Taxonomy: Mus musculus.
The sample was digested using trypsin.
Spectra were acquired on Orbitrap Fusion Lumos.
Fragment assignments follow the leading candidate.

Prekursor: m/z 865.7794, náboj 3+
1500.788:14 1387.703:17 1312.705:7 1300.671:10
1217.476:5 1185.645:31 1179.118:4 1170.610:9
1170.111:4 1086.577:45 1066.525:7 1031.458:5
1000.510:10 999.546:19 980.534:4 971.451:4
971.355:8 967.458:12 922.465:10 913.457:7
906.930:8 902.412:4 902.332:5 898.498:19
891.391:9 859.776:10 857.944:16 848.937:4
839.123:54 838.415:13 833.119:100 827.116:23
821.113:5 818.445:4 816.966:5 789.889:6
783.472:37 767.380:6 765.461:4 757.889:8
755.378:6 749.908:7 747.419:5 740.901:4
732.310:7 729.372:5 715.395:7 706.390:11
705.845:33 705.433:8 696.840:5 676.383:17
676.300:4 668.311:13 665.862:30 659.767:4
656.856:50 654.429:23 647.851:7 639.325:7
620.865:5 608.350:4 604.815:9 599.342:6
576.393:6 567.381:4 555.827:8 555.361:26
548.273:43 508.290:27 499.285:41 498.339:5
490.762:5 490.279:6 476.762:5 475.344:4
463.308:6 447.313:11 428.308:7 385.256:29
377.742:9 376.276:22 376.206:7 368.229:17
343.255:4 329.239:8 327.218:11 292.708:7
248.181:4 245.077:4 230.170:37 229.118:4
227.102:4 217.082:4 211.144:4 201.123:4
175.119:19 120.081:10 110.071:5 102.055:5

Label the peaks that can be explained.
y1 +R at 175.119 | y3 +PL at 385.256 | y4 +I at 498.339 | y5 +G at 555.361 | y6 +V at 654.429 | y7 +E at 783.472 | y8 +D at 898.498 | y9 +T at 999.546 | y10 +S at 1086.577 | y11 +V at 1185.645 | y12 +D at 1300.671 | y13 +S at 1387.703 | y14 +L at 1500.788 | b1 +(+229.16)-V at 329.239 | b2 +V at 428.308 | b3++ +R at 292.708 | b4++ +S(+79.97) at 376.206 | b6++ +TQ at 490.762 | b7++ +D at 548.273 | b8++ +L at 604.815 | b10++ +SD at 705.845 | b11++ +V at 755.378 | b14++ +STD at 906.930 | b15++ +E at 971.451 | y3-NH3 at 368.229 | y7-H2O at 765.461 | b3-NH3 at 567.381 | b4-H3PO4++ at 327.218 | b5-H3PO4++ at 377.742 | b7-H3PO4++ at 499.285 | b8-H3PO4++ at 555.827 | b9-H3PO4++ at 599.342 | b9-H2O++ at 639.325 | b10-H3PO4 at 1312.705 | b10-H3PO4++ at 656.856 | b10-H2O++ at 696.840 | b11-H3PO4++ at 706.390 | b12-H3PO4++ at 749.908 | b12-H2O++ at 789.889 | b14-H3PO4++ at 857.944 | b15-H3PO4++ at 922.465 | b17-H3PO4++ at 1000.510 | prec-H3PO4+++ at 833.119 | prec-H2O+++ at 859.776 | int LS at 201.123 | int IP at 211.144 | int TD at 217.082 | int DL at 229.118 | int DE at 245.077 | Imm-E at 102.055 | intact tag at 230.170

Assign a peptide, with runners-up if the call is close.
(+229.16)-VVRS(+79.97)TQDLSDVSTDEVGIPLR
Confidence: confident

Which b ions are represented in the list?
b1, b2, b3, b4, b6, b7, b8, b10, b11, b14 and b15.